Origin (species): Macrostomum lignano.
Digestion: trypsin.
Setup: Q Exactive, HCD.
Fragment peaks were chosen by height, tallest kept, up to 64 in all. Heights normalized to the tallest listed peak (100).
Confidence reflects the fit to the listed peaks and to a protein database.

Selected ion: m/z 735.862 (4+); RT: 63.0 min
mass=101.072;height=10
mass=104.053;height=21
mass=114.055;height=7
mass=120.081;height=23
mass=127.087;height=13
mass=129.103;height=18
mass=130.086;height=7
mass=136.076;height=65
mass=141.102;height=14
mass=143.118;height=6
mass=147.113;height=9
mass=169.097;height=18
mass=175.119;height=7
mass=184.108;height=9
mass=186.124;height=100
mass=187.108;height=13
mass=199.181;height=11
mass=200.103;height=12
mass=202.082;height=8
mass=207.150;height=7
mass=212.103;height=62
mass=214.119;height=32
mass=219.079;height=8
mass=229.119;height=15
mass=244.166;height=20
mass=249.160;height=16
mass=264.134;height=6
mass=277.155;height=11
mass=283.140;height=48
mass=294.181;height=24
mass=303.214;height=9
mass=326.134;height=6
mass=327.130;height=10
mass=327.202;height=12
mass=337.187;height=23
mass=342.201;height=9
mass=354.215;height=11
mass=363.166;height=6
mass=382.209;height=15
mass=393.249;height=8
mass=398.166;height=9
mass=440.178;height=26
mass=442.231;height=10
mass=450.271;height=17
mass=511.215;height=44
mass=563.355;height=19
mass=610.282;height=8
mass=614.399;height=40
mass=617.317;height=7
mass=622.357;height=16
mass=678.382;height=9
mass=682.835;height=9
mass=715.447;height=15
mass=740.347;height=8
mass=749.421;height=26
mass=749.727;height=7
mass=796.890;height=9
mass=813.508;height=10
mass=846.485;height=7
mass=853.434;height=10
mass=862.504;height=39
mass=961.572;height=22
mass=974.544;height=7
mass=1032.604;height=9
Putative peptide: NVIDVSNMAQYLIDMGSDQMTPTIRK, almost certain, 99%
PTMs: none
Monoisotopic mass: 2939.4191 Da
Share of listed intensity explained: 38%
Bond coverage: 14 of 25
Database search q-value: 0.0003
Order not shown by the fragments: N1-V2, V5-Y11, G16-D18, P22-I24
Interpreted peaks: 101.072 -> immonium Q, 104.053 -> immonium M, 129.103 -> y1-H2O, 130.086 -> y1-NH3, 136.076 -> immonium Y, 147.113 -> y1, 186.124 -> a2, 214.119 -> b2, 303.214 -> y2, 327.202 -> b3, 342.201 -> int(LID), 363.166 -> int(AQY), 442.231 -> b4, 614.399 -> y5, 617.317 -> y11²⁺, 682.835 -> y12²⁺, 715.447 -> y6, 740.347 -> y13²⁺, 796.890 -> y14²⁺, 846.485 -> y7, 853.434 -> y15²⁺, 974.544 -> y8